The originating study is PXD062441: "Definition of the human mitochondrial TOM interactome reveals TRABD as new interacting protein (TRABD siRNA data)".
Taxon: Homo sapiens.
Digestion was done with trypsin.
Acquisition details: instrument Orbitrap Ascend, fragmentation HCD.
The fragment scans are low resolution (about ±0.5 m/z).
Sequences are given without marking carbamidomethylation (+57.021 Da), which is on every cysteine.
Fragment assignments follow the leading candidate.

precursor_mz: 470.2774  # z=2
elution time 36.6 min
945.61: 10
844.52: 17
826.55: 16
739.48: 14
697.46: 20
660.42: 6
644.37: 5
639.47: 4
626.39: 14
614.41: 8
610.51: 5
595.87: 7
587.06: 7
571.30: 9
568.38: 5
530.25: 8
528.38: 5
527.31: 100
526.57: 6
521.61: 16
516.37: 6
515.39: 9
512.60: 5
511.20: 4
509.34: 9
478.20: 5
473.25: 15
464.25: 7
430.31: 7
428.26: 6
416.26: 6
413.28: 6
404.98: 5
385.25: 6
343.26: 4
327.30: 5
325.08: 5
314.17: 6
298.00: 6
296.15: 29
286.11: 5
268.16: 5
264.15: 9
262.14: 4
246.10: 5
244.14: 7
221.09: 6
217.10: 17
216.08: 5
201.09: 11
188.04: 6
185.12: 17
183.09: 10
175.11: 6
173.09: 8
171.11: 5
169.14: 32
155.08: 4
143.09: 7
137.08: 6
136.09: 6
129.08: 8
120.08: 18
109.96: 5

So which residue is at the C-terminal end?
Arginine, R.

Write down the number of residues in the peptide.
9 residues long.

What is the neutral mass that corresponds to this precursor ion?
938.540 Da [(m/z − 1.00728) × 2].

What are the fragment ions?
185.12 = y1, 343.26 = y3, 430.31 = y4, 527.31 = y5, 264.15 = y5++, 626.39 = y6, 739.48 = y7, 826.55 = y8, 201.09 = b2, 314.17 = b3, 509.34 = y5-H2O, 183.09 = b2-H2O, 296.15 = b3-H2O, 173.09 = a2, 528.38 = y5 isotope

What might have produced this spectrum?
  LSLVPSSAR(+10): 99%

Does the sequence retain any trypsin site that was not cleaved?
Missed sites: 0.

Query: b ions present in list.
b2 and b3.

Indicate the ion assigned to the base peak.
The peak at m/z 527.31 belongs to y5, i.e. the last 5 residues (PSSAR), charge 1+.